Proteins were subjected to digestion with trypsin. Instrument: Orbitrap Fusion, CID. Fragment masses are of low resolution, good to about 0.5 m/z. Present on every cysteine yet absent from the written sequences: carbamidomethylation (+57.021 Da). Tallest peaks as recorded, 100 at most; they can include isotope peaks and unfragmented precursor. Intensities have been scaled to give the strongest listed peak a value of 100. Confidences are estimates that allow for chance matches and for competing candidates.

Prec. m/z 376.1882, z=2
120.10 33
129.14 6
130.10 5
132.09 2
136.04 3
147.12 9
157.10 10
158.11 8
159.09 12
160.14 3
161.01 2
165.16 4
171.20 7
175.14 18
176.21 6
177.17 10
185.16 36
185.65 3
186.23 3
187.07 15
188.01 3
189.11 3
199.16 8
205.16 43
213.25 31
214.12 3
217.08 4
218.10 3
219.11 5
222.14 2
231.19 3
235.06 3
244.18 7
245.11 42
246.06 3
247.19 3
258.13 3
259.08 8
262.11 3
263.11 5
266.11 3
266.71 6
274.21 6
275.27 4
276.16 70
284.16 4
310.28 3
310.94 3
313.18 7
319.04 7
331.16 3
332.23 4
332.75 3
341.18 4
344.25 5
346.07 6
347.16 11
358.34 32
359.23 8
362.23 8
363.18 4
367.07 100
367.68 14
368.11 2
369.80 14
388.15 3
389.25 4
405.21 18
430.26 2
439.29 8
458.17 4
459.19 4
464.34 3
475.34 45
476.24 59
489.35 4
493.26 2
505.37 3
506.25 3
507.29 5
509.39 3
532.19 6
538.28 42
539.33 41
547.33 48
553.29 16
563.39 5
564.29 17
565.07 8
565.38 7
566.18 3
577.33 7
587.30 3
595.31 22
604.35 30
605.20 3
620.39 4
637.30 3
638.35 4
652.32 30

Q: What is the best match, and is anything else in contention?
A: FGAAETR
Match probability: 0.99

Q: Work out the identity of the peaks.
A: 157.10 y1-H2O, 175.14 y1, 177.17 a2, 187.07 b2-H2O, 205.16 b2, 276.16 y2 or b3, 347.16 b4, 367.07 precursor-H2O^2, 405.21 y3, 476.24 y4, 547.33 y5, 577.33 b6, 587.30 y6-NH3, 604.35 y6, 605.20 y6 isotope

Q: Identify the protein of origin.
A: Uncharacterized protein (AB1Y20_001099, A0AB34KAA6), residues 1838 to 1844.